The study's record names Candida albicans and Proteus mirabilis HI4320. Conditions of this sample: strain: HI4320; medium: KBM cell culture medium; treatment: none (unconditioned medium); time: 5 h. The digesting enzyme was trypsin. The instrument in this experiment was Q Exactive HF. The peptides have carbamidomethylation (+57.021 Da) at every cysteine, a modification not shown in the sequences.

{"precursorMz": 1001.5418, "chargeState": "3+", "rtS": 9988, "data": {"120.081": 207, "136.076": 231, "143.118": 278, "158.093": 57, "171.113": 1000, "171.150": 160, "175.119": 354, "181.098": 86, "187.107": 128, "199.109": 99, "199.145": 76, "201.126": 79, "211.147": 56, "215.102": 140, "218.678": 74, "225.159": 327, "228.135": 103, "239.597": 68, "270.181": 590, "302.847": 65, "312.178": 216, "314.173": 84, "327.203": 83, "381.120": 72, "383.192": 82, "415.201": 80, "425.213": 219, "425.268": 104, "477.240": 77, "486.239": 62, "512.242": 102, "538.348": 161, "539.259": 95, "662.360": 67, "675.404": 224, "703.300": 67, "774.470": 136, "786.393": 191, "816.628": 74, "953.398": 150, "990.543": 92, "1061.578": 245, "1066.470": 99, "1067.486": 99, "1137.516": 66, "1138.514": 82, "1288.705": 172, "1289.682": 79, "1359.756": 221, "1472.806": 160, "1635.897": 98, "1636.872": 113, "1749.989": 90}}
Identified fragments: 175.119 = y1; 312.178 = y2; 425.268 = y3; 538.348 = y4; 675.404 = y5; 774.470 = y6; 990.543 = y8; 1061.578 = y9; 1288.705 = y11; 1359.756 = y12; 1472.806 = y13; 1635.897 = y14; 171.113 = b2; 270.181 = b3; 1289.682 = b26^2; 158.093 = y1-NH3; 143.118 = a2; 171.150 = internal VV-CO; 199.145 = internal VV; 228.135 = internal NI; 314.173 = internal EAL; 327.203 = internal AVVG; 136.076 = Y immonium
Rank 1: VAVVGGGNTAVEEALYLANIASEVHLIHR
Match probability: 99%
Molecular formula: C133H216N38O41 | Precursor mass error: +1.7 ppm | Share of listed intensity explained: 60% | Protein: Thioredoxin reductase (trxB, B4EV88) | Position in protein: 149-177 | Protein's organism: Proteus mirabilis | Measured neutral mass: 3001.604 Da